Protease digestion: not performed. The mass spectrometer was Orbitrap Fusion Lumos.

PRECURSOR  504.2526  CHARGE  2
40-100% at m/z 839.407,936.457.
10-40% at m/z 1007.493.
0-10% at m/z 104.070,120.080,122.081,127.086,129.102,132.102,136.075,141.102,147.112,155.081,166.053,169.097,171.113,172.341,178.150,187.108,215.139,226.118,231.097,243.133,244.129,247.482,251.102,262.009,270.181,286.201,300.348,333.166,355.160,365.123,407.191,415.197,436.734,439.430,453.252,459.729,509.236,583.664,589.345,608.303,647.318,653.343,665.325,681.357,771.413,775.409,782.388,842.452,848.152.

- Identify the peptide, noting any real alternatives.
  APGEFRAIM(+15.99)
Certainty: 0.99

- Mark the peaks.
  936.46 y8, 839.41 y7, 1007.49 precursor, 653.34 y5, 775.41 y7-CH4SO, 141.10 a2, 155.08 int PG, 166.05 y1, 842.45 b8, 169.10 b2, 782.39 y6, 355.16 b4, 589.35 y5-CH4SO, 459.73 y8-H2O++, 120.08 F immonium, 127.09 int PG-CO, 215.14 y2-CH4SO, 226.12 b3

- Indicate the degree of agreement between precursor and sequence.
  Calculated m/z 504.2526 implies an error of 0.0 ppm.

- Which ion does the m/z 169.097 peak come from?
  mz=169.097; ion=b2; description=the first 2 residues (AP), charge 1+

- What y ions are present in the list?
  y1, y5, y6, y7 and y8.

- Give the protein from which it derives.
  Double-stranded RNA-specific adenosine deaminase (ADAR, P55265), residues 469 to 477.